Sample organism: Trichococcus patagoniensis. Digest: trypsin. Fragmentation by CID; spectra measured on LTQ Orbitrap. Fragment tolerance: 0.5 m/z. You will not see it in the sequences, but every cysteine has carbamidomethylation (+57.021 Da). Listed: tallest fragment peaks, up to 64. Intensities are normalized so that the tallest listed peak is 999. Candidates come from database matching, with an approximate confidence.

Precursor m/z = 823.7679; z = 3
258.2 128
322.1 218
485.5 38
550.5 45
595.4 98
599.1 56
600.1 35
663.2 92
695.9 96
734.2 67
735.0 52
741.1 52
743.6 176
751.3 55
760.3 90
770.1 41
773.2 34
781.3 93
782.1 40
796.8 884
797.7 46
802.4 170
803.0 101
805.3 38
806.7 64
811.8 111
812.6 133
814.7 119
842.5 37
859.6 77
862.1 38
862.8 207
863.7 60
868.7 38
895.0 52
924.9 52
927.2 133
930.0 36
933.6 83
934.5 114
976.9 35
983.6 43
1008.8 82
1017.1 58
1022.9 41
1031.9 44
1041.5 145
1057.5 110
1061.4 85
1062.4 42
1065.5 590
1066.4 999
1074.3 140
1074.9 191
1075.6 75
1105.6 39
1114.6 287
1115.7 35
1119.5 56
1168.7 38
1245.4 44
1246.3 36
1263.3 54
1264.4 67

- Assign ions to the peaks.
  322.1 is y2 +M[+15.9949]R; 663.2 is y5 +ILD; 933.6 is y8 +AQA; 1061.4 is y9 +Q; 595.4 is y10 2+ +K; 862.8 is y15 2+; 927.2 is y16 2+ +K; 1041.5 is y18 2+ +ID; 1114.6 is y19 2+ +F; 743.6 is y19 3+; 868.7 is b15 2+; 1017.1 is b18 2+ +AIL; 1074.9 is b19 2+ +D; 695.9 is b12-H2O 2+; 1065.5 is b19-H2O 2+; 781.3 is y14 2+ or y20 3+; 1062.4 is y9 13C

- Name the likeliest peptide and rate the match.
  {"QIFIDKYGLSDKQAQAILDM[+15.9949]R": "confident"}

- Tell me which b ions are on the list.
  b15, b18 and b19.